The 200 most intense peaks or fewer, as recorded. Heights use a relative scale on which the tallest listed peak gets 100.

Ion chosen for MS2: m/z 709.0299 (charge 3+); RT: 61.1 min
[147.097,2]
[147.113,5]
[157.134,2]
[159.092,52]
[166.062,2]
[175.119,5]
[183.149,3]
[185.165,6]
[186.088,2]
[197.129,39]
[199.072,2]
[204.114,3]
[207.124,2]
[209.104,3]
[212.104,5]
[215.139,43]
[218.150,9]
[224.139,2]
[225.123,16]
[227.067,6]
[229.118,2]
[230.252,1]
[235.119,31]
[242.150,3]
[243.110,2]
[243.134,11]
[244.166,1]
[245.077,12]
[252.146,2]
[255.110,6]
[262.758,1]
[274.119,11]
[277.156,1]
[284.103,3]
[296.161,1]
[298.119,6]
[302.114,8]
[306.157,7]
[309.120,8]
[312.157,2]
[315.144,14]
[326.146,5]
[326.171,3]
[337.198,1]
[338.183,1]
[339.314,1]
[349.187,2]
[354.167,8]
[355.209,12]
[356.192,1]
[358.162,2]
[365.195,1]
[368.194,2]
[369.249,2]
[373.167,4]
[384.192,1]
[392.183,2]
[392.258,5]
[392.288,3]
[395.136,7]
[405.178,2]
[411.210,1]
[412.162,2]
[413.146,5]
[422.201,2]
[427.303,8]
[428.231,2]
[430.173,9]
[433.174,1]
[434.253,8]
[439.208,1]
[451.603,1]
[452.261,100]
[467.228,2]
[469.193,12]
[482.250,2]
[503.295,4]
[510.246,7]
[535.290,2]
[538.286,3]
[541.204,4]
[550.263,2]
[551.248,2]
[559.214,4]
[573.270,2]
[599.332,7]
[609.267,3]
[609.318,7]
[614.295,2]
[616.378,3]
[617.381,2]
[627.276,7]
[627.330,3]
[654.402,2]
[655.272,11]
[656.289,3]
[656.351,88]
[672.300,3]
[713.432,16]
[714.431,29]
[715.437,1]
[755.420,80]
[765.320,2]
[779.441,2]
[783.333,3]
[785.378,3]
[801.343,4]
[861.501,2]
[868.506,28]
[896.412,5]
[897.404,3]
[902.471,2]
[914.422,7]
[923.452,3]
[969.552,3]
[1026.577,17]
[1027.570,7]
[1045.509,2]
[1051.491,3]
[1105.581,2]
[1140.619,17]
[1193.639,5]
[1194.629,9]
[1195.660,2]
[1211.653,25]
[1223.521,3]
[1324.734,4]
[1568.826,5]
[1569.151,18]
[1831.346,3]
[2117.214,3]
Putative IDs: {"ELEDWQIANGTIVGFPHAK": "99%"}
Calculated monoisotopic mass: 2124.0640 Da
Cleavages seen: 14 of 18
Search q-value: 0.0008
Protein: Glutamate dehydrogenase (G4LYZ1)
Taxon: Schistosoma mansoni
Measured neutral mass: 2124.068 Da
Annotation:
mz,ion
147.113,y(1)
159.092,W immonium
186.088,int(AN)
207.124,int(PH-CO)
209.104,int(HA)
215.139,a(2)
218.150,y(2)
225.123,b(2)-H2O
227.067,int(ED-H2O)
235.119,int(PH)
242.150,int(QI)
243.110,int(ANG)
243.134,b(2)
245.077,int(ED)
274.119,int(DW-CO)
302.114,int(DW)
306.157,int(PHA)
315.144,int(WQ)
337.198,y(3)-H2O
338.183,y(3)-NH3
354.167,b(3)-H2O
355.209,y(3)
356.192,int(IANG)
358.162,int(LED)
428.231,int(WQI)
430.173,int(DWQ)
434.253,y(4)-H2O
439.208,int(GFPH)
452.261,y(4)
469.193,b(4)-H2O
559.214,int(EDWQ)
599.332,y(5)
655.272,b(5)-H2O
656.351,y(6)
755.420,y(7)
783.333,b(6)-H2O
801.343,b(6)
868.506,y(8)
896.412,b(7)-H2O
897.404,b(7)-NH3
914.422,b(7)
969.552,y(9)
1026.577,y(10)
1140.619,y(11)
1193.639,y(12)-H2O
1194.629,y(12)-NH3
1211.653,y(12)
1324.734,y(13)

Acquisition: Sampled organism(s): Schistosoma mansoni. Experimental condition: material: esophageal fragment; time: adult, 45 days after mouse infection. The proteins were cleaved with trypsin.